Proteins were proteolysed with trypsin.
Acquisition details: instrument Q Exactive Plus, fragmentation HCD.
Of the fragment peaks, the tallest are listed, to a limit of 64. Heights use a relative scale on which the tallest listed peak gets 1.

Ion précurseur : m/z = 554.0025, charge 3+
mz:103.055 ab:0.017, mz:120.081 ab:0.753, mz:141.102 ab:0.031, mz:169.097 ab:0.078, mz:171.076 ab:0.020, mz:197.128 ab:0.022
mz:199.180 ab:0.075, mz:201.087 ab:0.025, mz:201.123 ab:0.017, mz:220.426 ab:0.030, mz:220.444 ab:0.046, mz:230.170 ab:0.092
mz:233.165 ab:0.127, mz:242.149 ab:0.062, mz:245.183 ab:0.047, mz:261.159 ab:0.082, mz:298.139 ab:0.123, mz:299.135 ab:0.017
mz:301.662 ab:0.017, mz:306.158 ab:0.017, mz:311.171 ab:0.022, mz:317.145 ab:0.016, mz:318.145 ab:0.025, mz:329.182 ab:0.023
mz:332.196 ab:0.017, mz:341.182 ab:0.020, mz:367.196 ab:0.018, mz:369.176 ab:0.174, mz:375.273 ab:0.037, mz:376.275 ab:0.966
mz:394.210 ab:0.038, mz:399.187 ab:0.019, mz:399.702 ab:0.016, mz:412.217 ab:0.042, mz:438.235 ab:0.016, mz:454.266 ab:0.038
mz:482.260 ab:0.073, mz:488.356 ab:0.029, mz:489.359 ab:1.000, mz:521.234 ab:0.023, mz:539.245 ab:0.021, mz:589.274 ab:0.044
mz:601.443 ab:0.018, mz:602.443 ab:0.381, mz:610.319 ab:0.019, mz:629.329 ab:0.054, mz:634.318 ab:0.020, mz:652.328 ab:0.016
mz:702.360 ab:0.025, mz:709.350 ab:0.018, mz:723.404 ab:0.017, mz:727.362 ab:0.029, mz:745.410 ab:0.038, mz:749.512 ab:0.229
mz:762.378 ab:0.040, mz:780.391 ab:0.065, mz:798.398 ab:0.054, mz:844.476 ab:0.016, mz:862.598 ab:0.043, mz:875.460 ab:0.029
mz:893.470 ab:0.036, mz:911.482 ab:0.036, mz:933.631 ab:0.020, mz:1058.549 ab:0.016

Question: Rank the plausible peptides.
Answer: AGLSTPAEALFLIK(tmt) (0.99)

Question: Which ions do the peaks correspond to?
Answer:
imm(F): 120.08
internal PA-CO: 141.10
internal PA: 169.10
internal AE: 201.09
internal LS: 201.12
intact tag: 230.17
internal LF-CO: 233.17
b(3)+: 242.15
y(2)++: 245.18
internal LF: 261.16
internal PAE: 298.14
b(4)-H2O+: 311.17
b(4)+: 329.18
internal ALF: 332.20
internal PAEA: 369.18
y(1)+: 376.28
internal TPAE: 399.19
b(5)-H2O+: 412.22
internal PAEAL: 482.26
y(2)+: 489.36
y(3)+: 602.44
internal PAEALF: 629.33
b(8)-H2O+: 709.35
b(8)+: 727.36
y(4)+: 749.51
b(9)-H2O+: 780.39
b(9)+: 798.40
y(5)+: 862.60
b(10)-H2O+: 893.47
b(10)+: 911.48
y(6)+: 933.63
b(11)+: 1058.55